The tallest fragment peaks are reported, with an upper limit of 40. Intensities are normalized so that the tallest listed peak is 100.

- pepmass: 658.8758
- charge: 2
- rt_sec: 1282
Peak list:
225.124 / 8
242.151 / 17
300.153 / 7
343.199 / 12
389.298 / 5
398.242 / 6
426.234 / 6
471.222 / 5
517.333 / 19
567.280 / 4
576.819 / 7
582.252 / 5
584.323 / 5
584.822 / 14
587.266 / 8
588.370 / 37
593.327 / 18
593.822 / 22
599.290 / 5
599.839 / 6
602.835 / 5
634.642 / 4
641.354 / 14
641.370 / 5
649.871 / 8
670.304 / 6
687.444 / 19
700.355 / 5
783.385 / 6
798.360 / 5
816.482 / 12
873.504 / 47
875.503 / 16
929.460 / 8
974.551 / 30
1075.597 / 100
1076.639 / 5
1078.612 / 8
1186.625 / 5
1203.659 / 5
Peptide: LQTTGEVAELKK
Assignment confidence: secure, 99%
Formula: C57H101N15O20 | Calculated mass: 1315.7347 Da | Intensity explained: 74% | Cleavages seen: 9 of 11
Ion assignments: 225.124 [b2-NH3], 242.151 [b2], 300.153 [int. EVA], 343.199 [b3], 426.234 [b4-H2O], 517.333 [y4], 576.819 [b11-H2O++], 588.370 [y5], 593.327 [y11-H2O++], 593.822 [y11-NH3++], 649.871 [prec-H2O++], 687.444 [y6], 783.385 [b8-NH3], 816.482 [y7], 873.504 [y8], 929.460 [b9], 974.551 [y9], 1075.597 [y10], 1186.625 [y11-NH3], 1203.659 [y11]

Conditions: Taxon: Adineta vaga. Conditions of this sample: material: whole animal soluble protein extract. The peptides result from digestion with trypsin. Acquisition instrument: timsTOF Pro.